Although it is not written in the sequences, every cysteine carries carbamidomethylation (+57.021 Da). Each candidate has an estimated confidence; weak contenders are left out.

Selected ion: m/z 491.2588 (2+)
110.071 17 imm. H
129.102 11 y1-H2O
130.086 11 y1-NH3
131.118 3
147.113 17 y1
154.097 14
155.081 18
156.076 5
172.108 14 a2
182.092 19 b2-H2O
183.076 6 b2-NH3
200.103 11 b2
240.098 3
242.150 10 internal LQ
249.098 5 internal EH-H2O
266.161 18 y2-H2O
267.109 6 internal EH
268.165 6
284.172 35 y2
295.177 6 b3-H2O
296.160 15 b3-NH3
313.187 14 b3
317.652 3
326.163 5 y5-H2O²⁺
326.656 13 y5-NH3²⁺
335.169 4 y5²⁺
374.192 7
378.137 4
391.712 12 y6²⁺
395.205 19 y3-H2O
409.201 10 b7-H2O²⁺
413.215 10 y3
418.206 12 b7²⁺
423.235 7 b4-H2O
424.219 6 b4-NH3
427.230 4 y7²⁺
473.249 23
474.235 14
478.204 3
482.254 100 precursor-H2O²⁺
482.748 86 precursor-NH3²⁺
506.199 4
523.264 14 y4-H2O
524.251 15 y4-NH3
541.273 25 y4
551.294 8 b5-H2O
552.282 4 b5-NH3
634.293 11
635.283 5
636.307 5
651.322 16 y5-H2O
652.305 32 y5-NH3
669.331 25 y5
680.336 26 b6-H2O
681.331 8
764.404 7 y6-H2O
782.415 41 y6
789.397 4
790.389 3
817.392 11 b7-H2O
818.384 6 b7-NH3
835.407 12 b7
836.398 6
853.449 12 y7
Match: QALQQEHK
Confidence in the match: 0.99
PTMs: none | Calculated mass: 980.5039 Da | Backbone bonds with an ion: 7 of 7 | Source protein: Vacuolar protein-sorting-associated protein 25 (VPS25, Q9BRG1) | Protein's organism: Homo sapiens | Measured neutral mass: 980.503 Da

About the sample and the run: organism=Homo sapiens. MS2 fragmentation method: HCD.